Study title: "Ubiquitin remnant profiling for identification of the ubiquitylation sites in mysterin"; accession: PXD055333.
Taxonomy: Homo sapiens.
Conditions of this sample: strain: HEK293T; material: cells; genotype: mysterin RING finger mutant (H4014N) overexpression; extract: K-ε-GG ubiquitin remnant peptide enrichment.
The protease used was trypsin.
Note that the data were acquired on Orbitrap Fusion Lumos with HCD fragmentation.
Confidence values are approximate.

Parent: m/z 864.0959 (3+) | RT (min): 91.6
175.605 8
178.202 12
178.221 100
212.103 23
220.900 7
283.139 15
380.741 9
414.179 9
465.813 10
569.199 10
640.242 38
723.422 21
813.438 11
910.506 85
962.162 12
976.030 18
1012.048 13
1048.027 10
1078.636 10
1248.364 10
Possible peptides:
1. [Gln->pyro-Glu]-QDMPNAMPVSELTDK[GG]LGLQHLR [0.60]
Observed mass: 2589.266 Da
Labelled peaks: 723.422 y6, 1078.636 y8, 910.506 y15^2+, 976.030 y16^2+, 569.199 b5, 640.242 b6, 212.103 internal-PN, 283.139 internal-PNA, 414.179 internal-MPNA